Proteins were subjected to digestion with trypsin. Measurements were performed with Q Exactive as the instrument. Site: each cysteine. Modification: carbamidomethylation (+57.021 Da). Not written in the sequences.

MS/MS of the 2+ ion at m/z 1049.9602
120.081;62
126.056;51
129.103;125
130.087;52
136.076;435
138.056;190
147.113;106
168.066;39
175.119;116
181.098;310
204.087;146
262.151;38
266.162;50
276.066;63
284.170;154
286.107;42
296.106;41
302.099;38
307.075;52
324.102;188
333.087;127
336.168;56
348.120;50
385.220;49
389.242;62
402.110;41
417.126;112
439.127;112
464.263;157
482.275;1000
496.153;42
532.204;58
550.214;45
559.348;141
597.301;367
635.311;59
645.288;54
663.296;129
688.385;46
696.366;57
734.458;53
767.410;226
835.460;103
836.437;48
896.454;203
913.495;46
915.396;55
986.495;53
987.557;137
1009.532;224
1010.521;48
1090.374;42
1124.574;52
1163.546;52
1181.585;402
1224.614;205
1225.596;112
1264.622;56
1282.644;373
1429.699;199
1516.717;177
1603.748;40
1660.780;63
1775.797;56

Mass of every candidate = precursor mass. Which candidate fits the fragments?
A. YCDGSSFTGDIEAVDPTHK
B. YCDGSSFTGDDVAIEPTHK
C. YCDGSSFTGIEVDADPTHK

The peptide is YCDGSSFTGDIEAVDPTHK (A).

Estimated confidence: 99%
Labelled peaks:
- y1 +K, 147.113
- y2 +H, 284.170
- y3 +T, 385.220
- y4 +P, 482.275
- y5 +D, 597.301
- y6 +V, 696.366
- y7 +A, 767.410
- y8 +E, 896.454
- y9 +I, 1009.532
- y10 +D, 1124.574
- y11 +G, 1181.585
- y12 +T, 1282.644
- y13 +F, 1429.699
- y14 +S, 1516.717
- y15 +S, 1603.748
- y16 +G, 1660.780
- y17 +D, 1775.797
- b2 +YC, 324.102
- b3 +D, 439.127
- b4 +G, 496.153
- b10, 1090.374
- y1-H2O, 129.103
- y1-NH3, 130.087
- y2-H2O, 266.162
- y4-H2O, 464.263
- y11-H2O, 1163.546
- y12-H2O, 1264.622
- a2, 296.106
- int(CD), 276.066
- int(CDG), 333.087
- int(PTH), 336.168
- F immonium, 120.081
- Y immonium, 136.076